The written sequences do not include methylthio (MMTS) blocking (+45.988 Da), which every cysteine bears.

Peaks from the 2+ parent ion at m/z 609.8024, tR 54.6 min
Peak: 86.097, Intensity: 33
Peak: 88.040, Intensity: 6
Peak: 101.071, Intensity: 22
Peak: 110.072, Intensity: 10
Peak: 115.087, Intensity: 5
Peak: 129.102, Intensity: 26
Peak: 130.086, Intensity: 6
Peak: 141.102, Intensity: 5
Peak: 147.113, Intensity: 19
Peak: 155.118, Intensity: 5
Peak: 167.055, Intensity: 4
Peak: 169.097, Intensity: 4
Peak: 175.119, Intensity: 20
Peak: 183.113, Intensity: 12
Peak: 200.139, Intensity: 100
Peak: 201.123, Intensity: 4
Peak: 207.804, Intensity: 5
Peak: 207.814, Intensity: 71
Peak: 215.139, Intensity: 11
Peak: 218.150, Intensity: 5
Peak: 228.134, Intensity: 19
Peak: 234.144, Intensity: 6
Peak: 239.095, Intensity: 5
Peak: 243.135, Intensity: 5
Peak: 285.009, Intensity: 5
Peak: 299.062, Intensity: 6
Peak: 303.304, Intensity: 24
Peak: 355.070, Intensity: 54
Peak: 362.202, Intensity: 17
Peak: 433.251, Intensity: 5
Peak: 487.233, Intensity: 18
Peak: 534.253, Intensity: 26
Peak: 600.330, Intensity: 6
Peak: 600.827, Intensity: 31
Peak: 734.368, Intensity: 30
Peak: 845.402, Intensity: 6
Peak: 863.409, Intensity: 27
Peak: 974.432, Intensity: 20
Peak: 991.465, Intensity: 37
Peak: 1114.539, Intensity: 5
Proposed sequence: NIQESLGN(deam)GSAK - very high
Modified residues: deamidation on N8; Chemical formula: C49H83N15O21; Calculated monoisotopic mass: 1217.5888 Da; Precursor mass error: +1.2 ppm; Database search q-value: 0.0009; Source protein: Origin recognition complex subunit 2 (Orc2, Q60862); Residues: 77-88
Peak identities: 86.097 imm L/I, 101.071 imm Q, 129.102 y1-H2O, 130.086 y1-NH3, 147.113 y1, 200.139 a2, 201.123 y2-NH3, 218.150 y2, 228.134 b2, 362.202 y4, 487.233 y10-H2O++, 534.253 y6, 734.368 y8, 845.402 y9-H2O, 863.409 y9, 974.432 y10-NH3, 991.465 y10

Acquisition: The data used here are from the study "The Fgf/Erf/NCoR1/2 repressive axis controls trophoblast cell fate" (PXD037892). Species: Mus musculus. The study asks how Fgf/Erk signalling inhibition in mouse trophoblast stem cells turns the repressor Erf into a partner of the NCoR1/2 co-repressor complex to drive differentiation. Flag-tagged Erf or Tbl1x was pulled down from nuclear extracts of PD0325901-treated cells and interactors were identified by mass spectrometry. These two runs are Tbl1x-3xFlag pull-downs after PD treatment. Conditions of this sample: strain: TSGFP trophoblast stem cell line; material: trophoblast stem cells; genotype: Tbl1x-3xFlag overexpression; treatment: PD0325901; dose: 3 µM; extract: anti-FLAG co-immunoprecipitation of nuclear extract, on-bead digest; method: Q Exactive HF. The sample was digested using trypsin. Spectra were acquired by HCD fragmentation.